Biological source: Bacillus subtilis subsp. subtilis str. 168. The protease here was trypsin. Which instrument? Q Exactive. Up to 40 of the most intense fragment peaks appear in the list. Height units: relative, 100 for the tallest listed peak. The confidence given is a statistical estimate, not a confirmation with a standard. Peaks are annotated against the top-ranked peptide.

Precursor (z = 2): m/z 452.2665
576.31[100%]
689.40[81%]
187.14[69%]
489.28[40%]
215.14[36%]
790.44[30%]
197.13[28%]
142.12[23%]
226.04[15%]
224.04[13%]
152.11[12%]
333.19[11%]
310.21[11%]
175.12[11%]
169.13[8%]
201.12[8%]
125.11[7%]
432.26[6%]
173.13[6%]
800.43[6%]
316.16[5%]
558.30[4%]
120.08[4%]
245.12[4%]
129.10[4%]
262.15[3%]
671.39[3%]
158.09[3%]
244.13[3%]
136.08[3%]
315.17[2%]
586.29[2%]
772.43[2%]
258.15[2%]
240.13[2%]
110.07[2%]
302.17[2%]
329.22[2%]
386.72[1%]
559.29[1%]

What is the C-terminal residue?
R (arginine).

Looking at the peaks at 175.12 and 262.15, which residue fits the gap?
For a gap of 87.03, the match is serine (S), with residue mass 87.03.

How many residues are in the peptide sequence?
9 residues.

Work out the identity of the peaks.
175.12,y1 +R
262.15,y2 +S
333.19,y3 +A
432.26,y4 +V
489.28,y5 +G
576.31,y6 +S
689.40,y7 +L
790.44,y8 +T
215.14,b2 +LT
158.09,y1-NH3
245.12,y2-NH3
316.16,y3-NH3
558.30,y6-H2O
671.39,y7-H2O
772.43,y8-H2O
386.72,y8-H2O^2+
197.13,b2-H2O
310.21,b3-H2O
187.14,a2
173.13,int. LS-CO
201.12,int. LS
240.13,int. LSG-H2O
244.13,int. SGV
258.15,int. LSG
302.17,int. TLS
315.17,int. SGVA

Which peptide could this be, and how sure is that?
LTLSGVASR
Conf.: 99%

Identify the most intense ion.
The ion y6 accounts for m/z 576.31: the last 6 residues (SGVASR), charge 1+.